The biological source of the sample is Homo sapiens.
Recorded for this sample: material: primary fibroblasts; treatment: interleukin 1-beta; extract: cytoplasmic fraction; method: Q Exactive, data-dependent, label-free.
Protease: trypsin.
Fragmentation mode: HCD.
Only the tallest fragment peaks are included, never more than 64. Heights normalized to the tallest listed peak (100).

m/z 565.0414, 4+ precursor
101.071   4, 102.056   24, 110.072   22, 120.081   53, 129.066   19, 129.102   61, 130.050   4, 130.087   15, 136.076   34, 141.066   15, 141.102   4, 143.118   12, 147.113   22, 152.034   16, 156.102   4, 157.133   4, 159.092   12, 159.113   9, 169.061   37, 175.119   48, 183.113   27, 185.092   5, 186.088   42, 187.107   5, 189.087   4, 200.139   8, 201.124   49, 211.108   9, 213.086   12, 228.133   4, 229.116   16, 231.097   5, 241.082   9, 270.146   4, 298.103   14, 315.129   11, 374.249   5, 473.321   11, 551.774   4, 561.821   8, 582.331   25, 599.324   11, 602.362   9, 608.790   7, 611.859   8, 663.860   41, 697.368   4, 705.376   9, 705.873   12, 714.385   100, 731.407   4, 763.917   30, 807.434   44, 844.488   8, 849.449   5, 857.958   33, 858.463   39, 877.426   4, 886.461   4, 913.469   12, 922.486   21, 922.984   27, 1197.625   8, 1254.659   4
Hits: {"GQEVETSVTYYRLEEVAKR": "99%"}
PTMs: none
Formula: C98H157N27O34
Calculated mass: 2256.1386 Da
Error: -0.9 ppm
Matched intensity: 69%
Cleavages seen: 15 of 18
Organism: Homo sapiens
Neutral mass: 2256.136 Da
Annotation:
immonium Q	101.071
immonium E	102.056
immonium Y	136.076
internal-SV-28	159.113
b2-17	169.061
y1	175.119
internal-VT-18	183.113
b2	186.088
internal-SV	187.107
internal-TS	189.087
internal-AK	200.139
internal-VT	201.124
internal-EV-18	211.108
internal-ET-18	213.086
internal-EV	229.116
internal-ET	231.097
b3-17	298.103
b3	315.129
y3	374.249
y4	473.321
y9(2+)	582.331
y5	602.362
y10(2+)	663.860
y11-18(2+)	705.376
y11-17(2+)	705.873
y11(2+)	714.385
y6	731.407
y12(2+)	763.917
y13(2+)	807.434
y7	844.488
y14-17(2+)	849.449
y14(2+)	857.958
y14(2+) 13C	858.463
y15-18(2+)	913.469
y15(2+)	922.486
y15(2+) 13C	922.984